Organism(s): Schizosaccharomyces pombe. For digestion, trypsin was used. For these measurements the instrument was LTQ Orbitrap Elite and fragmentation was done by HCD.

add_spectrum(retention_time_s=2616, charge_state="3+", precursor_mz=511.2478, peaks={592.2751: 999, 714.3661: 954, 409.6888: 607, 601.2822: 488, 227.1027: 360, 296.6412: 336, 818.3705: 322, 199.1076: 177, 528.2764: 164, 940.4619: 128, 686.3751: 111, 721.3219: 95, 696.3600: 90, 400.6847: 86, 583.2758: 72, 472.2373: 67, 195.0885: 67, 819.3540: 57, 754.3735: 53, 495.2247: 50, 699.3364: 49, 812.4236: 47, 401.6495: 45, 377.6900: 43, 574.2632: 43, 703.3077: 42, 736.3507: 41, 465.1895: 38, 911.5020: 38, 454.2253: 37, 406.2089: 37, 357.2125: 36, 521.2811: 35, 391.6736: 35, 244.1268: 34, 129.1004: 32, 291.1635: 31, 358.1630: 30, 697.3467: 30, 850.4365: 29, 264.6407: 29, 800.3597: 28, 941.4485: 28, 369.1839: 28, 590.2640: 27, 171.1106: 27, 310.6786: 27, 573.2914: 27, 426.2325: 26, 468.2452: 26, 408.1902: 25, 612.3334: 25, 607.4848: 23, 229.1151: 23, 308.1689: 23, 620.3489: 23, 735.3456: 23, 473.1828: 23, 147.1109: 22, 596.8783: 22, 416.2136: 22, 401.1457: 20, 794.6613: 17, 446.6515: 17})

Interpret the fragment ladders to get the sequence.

The precursor ion at m/z 511.2478 carries charge 3+, so its neutral mass is 1530.722 Da.

y-ion ladder, read starting at the C-terminus, from H2O plus a proton (19.018):
y1 147.1109: +128.0931 = K
y3 408.1902: +261.0793 = maybe C(+57.02) + T, or M(+15.99) + N; order not shown
y4 495.2247: +87.0345 = S
y5 592.2751: +97.0504 = P
y6 721.3219: +129.0468 = E
y7 818.3705: +97.0486 = P
The gap from the last y ion to the whole peptide (MH+) is 713.36, which corresponds to a gap, not read here

With a proton (1.007) as the starting point, the b ladder from the N-terminus reads:
b2 244.1268: +243.1195 = maybe D + K, or G + W, or R + S; order not shown
b3 357.2125: +113.0857 = L/I
b4 472.2373: +115.0248 = D
b5 601.2822: +129.0449 = E
b6 714.3661: +113.0839 = L/I
b8 940.4619: +226.0958 = maybe E + P; order not shown

Putting the steps together: [gap 243.1195]LDELPEPS[gap 261.0793]K. This is not a full sequence. L = Leu or Ile.

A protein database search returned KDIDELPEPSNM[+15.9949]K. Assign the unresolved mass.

Gap 243.1195 -> KD (243.122)
Gap 261.0793 -> NM[+15.9949] (261.078)
Calculated mass 1530.724 Da; observed 1530.722 Da.

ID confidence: secure, 99%
Fragment annotation: y1-18 129.1004; y1 147.1109; b2-17 227.1027; b2 244.1268; y5-64(2+) 264.6407; y5(2+) 296.6412; b3 357.2125; int. IDE 358.1630; y7-64(2+) 377.6900; y7-18(2+) 400.6847; b7(2+) 406.2089; y3 408.1902; y7(2+) 409.6888; b4-18 454.2253; b4 472.2373; y4 495.2247; y5-64 528.2764; a5 573.2914; y5-18 574.2632; b5-18 583.2758; y5 592.2751; b5 601.2822; a6 686.3751; b6-18 696.3600; y6-18 703.3077; b6 714.3661; y6 721.3219; y7-64 754.3735; y7-18 800.3597; y7 818.3705; b8 940.4619